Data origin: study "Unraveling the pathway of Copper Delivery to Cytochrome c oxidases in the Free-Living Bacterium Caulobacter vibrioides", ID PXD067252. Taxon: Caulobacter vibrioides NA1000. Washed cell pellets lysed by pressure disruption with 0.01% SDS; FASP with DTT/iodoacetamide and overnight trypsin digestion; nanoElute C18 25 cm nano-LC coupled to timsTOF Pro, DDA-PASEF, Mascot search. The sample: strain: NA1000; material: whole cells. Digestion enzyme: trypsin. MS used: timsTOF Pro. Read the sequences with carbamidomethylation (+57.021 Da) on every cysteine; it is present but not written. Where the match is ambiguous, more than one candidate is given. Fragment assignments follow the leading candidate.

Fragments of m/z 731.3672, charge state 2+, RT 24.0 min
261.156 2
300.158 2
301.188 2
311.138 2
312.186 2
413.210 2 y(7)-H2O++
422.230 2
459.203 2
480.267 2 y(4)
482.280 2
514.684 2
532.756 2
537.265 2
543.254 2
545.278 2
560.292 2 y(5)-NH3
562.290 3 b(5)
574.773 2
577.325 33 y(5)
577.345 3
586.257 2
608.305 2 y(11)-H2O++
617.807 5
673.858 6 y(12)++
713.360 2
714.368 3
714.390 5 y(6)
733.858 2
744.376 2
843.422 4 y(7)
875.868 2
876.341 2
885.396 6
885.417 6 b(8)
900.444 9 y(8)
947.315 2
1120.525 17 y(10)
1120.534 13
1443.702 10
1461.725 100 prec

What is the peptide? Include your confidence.
- DLIGYGEHPPHAR (99%)

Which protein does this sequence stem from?
Chitooligosaccharide deacetylase (CCNA_02688, A0A0H3CB99), residues 6 to 18.

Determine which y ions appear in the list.
y4, y5, y6, y7, y8, y10 and y12.

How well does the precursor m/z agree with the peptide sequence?
The m/z calculates to 731.3653, so the error is +2.6 ppm.